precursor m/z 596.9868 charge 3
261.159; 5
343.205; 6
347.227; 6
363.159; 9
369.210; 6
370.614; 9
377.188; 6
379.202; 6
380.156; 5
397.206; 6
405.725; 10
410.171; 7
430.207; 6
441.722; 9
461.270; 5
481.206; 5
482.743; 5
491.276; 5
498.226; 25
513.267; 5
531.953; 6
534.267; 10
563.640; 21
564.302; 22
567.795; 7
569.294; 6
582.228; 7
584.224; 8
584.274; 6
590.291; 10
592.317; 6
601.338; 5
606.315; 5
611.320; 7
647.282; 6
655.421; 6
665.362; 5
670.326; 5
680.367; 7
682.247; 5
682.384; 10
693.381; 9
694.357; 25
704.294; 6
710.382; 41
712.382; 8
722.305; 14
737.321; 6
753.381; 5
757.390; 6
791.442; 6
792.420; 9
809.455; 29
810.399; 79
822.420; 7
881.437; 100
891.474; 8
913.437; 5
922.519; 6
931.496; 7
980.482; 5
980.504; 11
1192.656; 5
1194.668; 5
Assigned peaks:
  491.28 y4
  753.38 y6
  377.19 y6++
  810.40 y7
  881.44 y8
  980.50 y9
  1192.66 y11
  498.23 b5
  710.38 b7
  809.46 b8
  410.17 b4-NH3
  481.21 b5-NH3
  791.44 b8-H2O
  792.42 b8-NH3
  682.38 a7
Sequence: TPNNAVLVVAGDFDKTK
Confidence: very high
Competing matches: none found
Theoretical neutral mass: 1787.9418 Da
Mass error: -1.8 ppm
Precursor neutral mass: 1787.939 Da
Specificity: one end was not made by the enzyme
Residues the ladder does not order: T1-A5, D12-F13, D14-K17

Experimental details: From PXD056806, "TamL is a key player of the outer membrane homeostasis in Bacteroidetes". Origin (species): Flavobacterium johnsoniae. Conditions of this sample: medium: CYE medium. Peptides were produced with trypsin as the protease. The data come from timsTOF Pro.